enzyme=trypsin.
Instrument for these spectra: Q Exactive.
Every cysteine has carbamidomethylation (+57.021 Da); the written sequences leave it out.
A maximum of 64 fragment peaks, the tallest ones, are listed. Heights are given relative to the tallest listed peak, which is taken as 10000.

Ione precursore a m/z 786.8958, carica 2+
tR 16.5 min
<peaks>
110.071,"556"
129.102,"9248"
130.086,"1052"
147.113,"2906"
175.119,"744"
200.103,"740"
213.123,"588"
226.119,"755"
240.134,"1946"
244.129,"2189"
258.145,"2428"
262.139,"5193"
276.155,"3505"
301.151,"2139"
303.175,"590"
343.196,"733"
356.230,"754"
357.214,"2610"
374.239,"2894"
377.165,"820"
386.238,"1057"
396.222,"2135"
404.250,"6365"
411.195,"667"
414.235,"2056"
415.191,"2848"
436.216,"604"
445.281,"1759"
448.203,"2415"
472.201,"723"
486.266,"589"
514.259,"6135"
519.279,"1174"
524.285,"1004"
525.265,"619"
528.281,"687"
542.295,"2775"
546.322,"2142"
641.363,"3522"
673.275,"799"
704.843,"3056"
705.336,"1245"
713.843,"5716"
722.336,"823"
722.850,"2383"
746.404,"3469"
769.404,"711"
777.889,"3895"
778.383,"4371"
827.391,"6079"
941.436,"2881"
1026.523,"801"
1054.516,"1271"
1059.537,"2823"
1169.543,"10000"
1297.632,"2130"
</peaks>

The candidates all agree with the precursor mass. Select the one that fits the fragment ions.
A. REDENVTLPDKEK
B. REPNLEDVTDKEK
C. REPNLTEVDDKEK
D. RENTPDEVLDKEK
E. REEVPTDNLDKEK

Chosen: E (REEVPTDNLDKEK). Matched b and y ions: 8 for A, 8 for B, 8 for C, 9 for D and 14 for E.

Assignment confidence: high
Explained peaks: 147.113 is y1 +K | 276.155 is y2 +E | 404.250 is y3 +K | 519.279 is y4 +D | 746.404 is y6 +NL | 1059.537 is y9 +PTD | 415.191 is b3 +REE | 514.259 is b4 +V | 827.391 is b7 +PTD | 941.436 is b8 +N | 1054.516 is b9 +L | 1169.543 is b10 +D | 1297.632 is b11 +K | 713.843 is b12++ +E | 129.102 is y1-H2O | 130.086 is y1-NH3 | 258.145 is y2-H2O | 386.238 is y3-H2O | 704.843 is b12-H2O++ | 705.336 is b12-NH3++ | 486.266 is a4 | 1026.523 is a9 | 777.889 is p-H2O++ | 778.383 is p-NH3++ | 244.129 is internal DK | 357.214 is internal LDK